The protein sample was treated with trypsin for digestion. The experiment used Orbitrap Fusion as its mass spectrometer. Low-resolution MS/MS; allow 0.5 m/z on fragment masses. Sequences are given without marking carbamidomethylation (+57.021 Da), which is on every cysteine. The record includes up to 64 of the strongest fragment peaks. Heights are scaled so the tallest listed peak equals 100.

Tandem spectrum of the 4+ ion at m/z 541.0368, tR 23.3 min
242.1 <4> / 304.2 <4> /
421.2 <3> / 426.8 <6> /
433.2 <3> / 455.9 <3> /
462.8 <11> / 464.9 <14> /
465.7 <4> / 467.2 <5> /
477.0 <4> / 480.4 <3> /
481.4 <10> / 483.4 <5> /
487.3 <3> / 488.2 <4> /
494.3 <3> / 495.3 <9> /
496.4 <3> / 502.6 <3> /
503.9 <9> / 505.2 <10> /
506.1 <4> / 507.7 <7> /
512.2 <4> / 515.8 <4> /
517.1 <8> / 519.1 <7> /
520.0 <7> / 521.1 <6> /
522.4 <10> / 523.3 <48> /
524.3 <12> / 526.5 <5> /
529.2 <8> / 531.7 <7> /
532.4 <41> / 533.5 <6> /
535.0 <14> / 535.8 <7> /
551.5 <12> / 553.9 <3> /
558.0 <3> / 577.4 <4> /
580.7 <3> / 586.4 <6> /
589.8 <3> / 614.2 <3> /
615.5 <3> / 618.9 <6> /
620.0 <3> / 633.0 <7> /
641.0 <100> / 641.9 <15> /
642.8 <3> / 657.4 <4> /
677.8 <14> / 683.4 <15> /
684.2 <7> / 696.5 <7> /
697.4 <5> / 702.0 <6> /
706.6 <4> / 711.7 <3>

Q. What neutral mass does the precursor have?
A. First m/z − 1.00728, then × 4: 2160.118 Da.

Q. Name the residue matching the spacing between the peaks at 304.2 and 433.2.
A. Gap: 129.0 | Match: glutamate (E) | Residue mass: 129.0

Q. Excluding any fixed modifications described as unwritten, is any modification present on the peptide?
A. None.

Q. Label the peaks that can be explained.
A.
304.2	y2 +ER
433.2	y3 +E
551.5	y10++
641.0	y17+++
683.4	y18+++ +Q
242.1	b2 +LQ

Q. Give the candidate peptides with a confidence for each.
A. LQGQVDKQYAGLKDLAEER, probability 0.99

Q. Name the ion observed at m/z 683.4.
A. m/z 683.4 is labelled y18+++, which refers to the last 18 residues (QGQVDKQYAGLKDLAEER), charge 3+.

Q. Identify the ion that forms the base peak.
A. Ion y17+++ is the peak at m/z 641.0: the last 17 residues (GQVDKQYAGLKDLAEER), charge 3+.

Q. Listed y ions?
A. y2, y3, y10, y17 and y18.